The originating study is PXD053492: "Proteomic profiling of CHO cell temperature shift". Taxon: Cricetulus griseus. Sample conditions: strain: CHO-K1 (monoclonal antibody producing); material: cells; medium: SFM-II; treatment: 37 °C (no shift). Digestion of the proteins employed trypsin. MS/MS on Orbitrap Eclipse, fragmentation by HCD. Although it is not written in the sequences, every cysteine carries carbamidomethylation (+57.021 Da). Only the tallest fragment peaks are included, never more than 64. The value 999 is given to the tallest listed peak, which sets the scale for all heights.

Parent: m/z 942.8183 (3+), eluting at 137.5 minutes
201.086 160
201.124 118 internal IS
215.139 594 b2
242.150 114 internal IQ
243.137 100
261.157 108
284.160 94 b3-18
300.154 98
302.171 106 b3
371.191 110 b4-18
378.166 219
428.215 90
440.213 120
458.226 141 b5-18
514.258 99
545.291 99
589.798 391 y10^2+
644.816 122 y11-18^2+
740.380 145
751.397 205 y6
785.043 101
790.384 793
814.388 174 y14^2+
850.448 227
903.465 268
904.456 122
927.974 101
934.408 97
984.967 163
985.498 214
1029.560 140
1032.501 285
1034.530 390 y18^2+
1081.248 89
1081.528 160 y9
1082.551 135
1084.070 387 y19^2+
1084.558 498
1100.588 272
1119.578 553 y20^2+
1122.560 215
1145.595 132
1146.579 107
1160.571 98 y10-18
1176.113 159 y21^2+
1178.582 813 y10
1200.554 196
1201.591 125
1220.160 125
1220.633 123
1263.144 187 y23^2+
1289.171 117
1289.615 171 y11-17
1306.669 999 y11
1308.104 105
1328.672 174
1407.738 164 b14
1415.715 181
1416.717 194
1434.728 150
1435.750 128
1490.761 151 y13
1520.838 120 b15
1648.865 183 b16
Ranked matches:
#1 TISSSLAVVDLIDAIQPGCINYDLVK + a sodium ion in place of a proton (+21.982 Da) (site open) 90%
Neutral mass: 2825.433 Da